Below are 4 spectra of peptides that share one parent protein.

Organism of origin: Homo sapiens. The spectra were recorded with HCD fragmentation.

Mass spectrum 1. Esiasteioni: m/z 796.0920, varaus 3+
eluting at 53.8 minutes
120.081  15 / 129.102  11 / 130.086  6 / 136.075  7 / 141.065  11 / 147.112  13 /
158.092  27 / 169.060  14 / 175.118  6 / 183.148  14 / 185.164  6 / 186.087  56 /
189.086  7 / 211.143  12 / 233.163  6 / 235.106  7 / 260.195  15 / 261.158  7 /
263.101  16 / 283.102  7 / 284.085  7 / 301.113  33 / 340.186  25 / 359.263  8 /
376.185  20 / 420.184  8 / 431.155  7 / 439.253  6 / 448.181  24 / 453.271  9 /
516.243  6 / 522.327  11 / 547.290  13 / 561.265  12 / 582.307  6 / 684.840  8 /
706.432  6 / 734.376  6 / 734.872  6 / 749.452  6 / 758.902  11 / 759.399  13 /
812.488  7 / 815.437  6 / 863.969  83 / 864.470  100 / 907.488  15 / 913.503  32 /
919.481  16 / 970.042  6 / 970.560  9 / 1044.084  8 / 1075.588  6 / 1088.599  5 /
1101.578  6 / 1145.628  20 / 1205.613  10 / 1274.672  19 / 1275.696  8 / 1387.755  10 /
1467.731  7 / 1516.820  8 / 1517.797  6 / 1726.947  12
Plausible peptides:
#1 NADFIVPIEIEGTTHQVYVLK | 99%
Explained peaks: imm F 120.08, y1-H2O 129.10, y1-NH3 130.09, imm Y 136.08, y1 147.11, a2 158.09, b2-NH3 169.06, int PI-CO 183.15, b2 186.09, int PI 211.14, int FI-CO 233.16, int DF-CO 235.11, y2 260.20, int FI 261.16, int DF 263.10, b3-H2O 283.10, b3-NH3 284.09, b3 301.11, int PIE 340.19, y3 359.26, int DFI 376.19, a4 420.18, b4-NH3 431.16, int VPIE 439.25, b4 448.18, int PIEI 453.27, y4 522.33, b5 561.27, y6 749.45, y13(2+) 758.90, y13(2+) 13C 759.40, y14(2+) 815.44, y15(2+) 863.97, y15(2+) 13C 864.47, y16(2+) 913.50, y17(2+) 970.04, y9 1088.60, y10 1145.63, y11 1274.67, y12 1387.76

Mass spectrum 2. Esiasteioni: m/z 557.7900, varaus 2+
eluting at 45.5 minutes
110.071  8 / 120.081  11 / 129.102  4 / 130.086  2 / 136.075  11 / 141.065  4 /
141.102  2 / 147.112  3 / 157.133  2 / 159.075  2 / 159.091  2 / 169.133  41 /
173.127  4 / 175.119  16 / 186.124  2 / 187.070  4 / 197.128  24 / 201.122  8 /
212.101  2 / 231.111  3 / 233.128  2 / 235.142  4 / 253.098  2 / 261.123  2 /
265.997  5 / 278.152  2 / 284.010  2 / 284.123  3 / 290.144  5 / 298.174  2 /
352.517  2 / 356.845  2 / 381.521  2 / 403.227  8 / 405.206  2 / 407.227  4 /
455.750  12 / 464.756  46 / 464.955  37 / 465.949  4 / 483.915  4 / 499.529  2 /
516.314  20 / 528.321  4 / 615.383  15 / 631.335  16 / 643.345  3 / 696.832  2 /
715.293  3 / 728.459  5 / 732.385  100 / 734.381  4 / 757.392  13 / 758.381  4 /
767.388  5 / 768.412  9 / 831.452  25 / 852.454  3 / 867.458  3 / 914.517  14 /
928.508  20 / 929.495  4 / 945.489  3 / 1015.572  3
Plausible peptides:
#1 ADPVTDLLDR | 99%
Explained peaks: a2 159.08, int PV-CO 169.13, int VT-CO 173.13, y1 175.12, b2 187.07, int PV 197.13, int VT 201.12, b3 284.12, y2 290.14, int PVT 298.17, y3 403.23, y7-H2O(2+) 407.23, y8-H2O(2+) 455.75, y8(2+) 464.76, y4 516.31, y5 631.34, y6 732.39, y7 831.45, y8 928.51

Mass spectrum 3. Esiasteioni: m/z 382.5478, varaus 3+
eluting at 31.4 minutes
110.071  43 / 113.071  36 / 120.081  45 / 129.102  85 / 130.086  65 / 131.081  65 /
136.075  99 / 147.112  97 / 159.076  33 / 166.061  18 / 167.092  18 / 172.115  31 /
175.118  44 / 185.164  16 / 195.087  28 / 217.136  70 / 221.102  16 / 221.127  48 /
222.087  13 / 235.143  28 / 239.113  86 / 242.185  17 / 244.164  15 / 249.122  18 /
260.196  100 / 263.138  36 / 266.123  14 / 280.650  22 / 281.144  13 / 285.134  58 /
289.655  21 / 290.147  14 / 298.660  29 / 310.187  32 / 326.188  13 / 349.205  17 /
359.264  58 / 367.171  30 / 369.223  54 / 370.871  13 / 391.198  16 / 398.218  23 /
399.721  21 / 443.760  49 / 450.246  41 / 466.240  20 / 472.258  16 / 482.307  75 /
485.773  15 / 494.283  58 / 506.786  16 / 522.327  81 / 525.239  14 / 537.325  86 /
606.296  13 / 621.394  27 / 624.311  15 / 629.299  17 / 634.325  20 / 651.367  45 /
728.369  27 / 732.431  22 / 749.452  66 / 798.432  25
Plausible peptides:
#1 GTTHQVYVLK | 99%
Explained peaks: imm H 110.07, y1-H2O 129.10, y1-NH3 130.09, a2 131.08, imm Y 136.08, y1 147.11, b2 159.08, y2-H2O 242.19, y2 260.20, y3 359.26, int THQ 367.17, int QVY 391.20, y7(2+) 443.76, int THQV 466.24, y8-NH3(2+) 485.77, y8(2+) 494.28, y4 522.33, b5 525.24, b6-H2O 606.30, y5 621.39, b6 624.31, y6-NH3 732.43, y6 749.45

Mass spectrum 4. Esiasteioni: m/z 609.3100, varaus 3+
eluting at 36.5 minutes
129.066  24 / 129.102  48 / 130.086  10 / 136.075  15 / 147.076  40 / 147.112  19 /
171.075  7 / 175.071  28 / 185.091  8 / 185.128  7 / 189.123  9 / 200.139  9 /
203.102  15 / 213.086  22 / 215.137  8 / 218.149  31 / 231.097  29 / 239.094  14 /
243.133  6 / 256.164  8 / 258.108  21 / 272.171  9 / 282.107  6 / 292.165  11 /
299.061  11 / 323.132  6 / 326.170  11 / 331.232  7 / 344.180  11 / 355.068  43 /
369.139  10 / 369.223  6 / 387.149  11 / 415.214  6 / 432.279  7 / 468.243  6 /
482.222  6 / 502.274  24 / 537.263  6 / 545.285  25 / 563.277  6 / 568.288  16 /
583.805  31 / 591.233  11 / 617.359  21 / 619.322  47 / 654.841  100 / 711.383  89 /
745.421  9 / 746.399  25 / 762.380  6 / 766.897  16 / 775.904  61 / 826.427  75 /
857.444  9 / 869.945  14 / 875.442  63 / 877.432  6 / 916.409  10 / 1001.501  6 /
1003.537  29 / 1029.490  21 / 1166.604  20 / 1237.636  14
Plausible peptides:
#1 SSTELAAYKEEANTIAK | 99%
Explained peaks: y1-H2O 129.10, y1-NH3 130.09, imm Y 136.08, a2 147.08, y1 147.11, b2 175.07, int LA 185.13, y2-H2O 200.14, int TE-CO 203.10, int TE-H2O 213.09, int TI 215.14, y2 218.15, int TE 231.10, int EL 243.13, int LAA 256.16, b3-H2O 258.11, int YK 292.17, int TEL-H2O 326.17, y3 331.23, int TEL 344.18, b4-H2O 387.15, int TELA 415.21, y4 432.28, y9(2+) 502.27, y10(2+) 583.81, y6 617.36, y11(2+) 619.32, y12(2+) 654.84, y13(2+) 711.38, y7 746.40, y14-H2O(2+) 766.90, y14(2+) 775.90, y15(2+) 826.43, y16(2+) 869.95, y8 875.44, y9 1003.54, y10 1166.60, y11 1237.64

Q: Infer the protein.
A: Carboxy-terminal domain RNA polymerase II polypeptide A small phosphatase 2 (CTDSP2, O14595).

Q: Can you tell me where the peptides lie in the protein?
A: SSTELAAYKEEANTIAK (55-71), NADFIVPIEIEGTTHQVYVLK (122-142), GTTHQVYVLK (133-142), ADPVTDLLDR (170-179).

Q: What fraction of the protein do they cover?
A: 18% of the sequence (48 out of 271 residues).